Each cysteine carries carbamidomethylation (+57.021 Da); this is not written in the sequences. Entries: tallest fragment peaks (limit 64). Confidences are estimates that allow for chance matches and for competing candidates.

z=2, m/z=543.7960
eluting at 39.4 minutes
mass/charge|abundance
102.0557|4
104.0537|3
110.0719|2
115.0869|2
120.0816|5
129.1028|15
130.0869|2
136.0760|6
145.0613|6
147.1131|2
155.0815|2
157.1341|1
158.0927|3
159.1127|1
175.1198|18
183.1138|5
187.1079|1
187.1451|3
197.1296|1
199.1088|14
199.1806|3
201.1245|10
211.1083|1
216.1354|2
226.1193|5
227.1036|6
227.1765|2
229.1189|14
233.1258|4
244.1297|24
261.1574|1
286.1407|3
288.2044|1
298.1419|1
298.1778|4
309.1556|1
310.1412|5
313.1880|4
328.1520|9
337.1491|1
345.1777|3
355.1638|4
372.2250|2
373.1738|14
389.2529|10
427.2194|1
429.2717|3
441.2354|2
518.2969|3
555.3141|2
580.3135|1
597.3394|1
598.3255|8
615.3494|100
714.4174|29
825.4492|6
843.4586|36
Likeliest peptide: SGVEVPETLR
Match confidence: almost certain, 99%
Calculated monoisotopic mass: 1085.5717 Da; Mass error: +5.3 ppm; Intensity explained: 81%; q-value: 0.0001; From protein: OmpA-like domain-containing protein (HMPREF9195_00885, A0AA87NSX2); Protein positions: 420-429; Observed mass: 1085.577 Da
Identified fragments: y5+ 615.3494, y7+ 843.4586, y6+ 714.4174, b3+ 244.1297, y1+ 175.1198, b4+ 373.1738, internal VE 229.1189, internal PE-CO 199.1088, y3+ 389.2529, internal VE-CO 201.1245, internal PET 328.1520, y5-NH3+ 598.3255, y7-H2O+ 825.4492, internal PE 227.1036, b2+ 145.0613, b3-H2O+ 226.1193, internal PET-H2O 310.1412, imm E 102.0557, b4-H2O+ 355.1638, y1-NH3+ 158.0927, internal GVE 286.1407, y4+ 518.2969, a4+ 345.1777, a3+ 216.1354, y3-NH3+ 372.2250, internal PETL 441.2354, y2+ 288.2044, internal VE-H2O 211.1083, y5-H2O+ 597.3394, internal VPET 427.2194, internal VP 197.1296

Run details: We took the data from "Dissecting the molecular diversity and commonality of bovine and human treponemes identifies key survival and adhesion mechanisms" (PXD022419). Experimental condition: organism: Treponema sp. T19; material: cell pellet. Proteins were subjected to digestion with trypsin. Spectra from Q Exactive.